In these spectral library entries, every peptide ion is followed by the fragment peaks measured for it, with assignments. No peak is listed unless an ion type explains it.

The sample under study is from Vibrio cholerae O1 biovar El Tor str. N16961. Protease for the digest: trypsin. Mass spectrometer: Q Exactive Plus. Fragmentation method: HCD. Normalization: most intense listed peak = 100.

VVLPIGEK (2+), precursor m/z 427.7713
102.055 12 imm(E)
129.102 35 y1-H2O
130.086 9 y1-NH3
147.112 12 y1
171.148 100 a2
199.143 51 b2
333.175 26 y3
397.207 10 internal-PIGE
446.260 10 y4
543.310 83 y5
656.397 69 y6
Estimated confidence: very high

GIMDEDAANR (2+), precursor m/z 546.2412
104.053 64 imm(M)
143.117 89 a2
171.112 23 b2
175.118 29 y1
217.081 7 internal-DE-CO
219.079 7 internal-MD-CO
245.076 4 internal-DE
247.073 15 internal-MD
272.134 4 y2-NH3
289.161 6 y2
360.197 11 y3
431.234 46 y4
657.293 7 y6-H2O
675.302 50 y6
772.315 5 y7-H2O
773.307 5 y7-NH3
790.328 100 y7
921.368 82 y8
Estimated confidence: very high